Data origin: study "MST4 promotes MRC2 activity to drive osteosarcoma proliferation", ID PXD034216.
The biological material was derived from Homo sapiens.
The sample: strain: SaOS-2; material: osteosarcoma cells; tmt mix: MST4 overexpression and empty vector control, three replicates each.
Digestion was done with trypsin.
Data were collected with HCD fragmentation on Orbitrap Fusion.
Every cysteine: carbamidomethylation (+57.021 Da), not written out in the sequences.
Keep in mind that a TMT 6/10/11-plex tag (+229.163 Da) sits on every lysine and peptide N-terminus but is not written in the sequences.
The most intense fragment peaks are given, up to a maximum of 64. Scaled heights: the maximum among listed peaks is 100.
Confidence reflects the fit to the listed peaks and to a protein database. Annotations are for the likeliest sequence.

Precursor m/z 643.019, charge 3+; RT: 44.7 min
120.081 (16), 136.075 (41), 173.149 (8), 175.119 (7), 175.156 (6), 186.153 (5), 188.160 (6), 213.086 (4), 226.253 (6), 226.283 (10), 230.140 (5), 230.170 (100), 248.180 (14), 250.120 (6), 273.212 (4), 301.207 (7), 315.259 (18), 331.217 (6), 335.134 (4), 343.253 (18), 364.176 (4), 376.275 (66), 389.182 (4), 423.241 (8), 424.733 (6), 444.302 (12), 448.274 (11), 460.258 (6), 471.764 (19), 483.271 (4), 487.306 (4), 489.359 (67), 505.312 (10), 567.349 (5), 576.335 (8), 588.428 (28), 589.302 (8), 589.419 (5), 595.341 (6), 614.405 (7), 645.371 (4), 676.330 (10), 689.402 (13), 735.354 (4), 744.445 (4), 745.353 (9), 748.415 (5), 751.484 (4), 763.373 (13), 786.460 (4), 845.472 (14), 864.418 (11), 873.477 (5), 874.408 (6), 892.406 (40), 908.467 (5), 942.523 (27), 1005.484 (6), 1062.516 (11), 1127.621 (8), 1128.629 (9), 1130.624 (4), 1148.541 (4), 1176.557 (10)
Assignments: {"136.075": "Y immonium", "230.170": "cleaved tag", "331.217": "b1", "335.134": "internal GNY", "376.275": "y1", "460.258": "b2", "489.359": "y2", "588.428": "y3", "589.302": "b3", "676.330": "b4", "745.353": "b5-H2O", "751.484": "y4", "763.373": "b5", "864.418": "a6", "874.408": "b6-H2O", "892.406": "b6", "1005.484": "b7", "1062.516": "b8", "1176.557": "b9"}
Match: TEESSELGNYVIK
Match probability: 99%
Share of listed intensity explained: 55% | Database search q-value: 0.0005 | Precursor neutral mass: 1926.035 Da | Order not shown by the fragments: none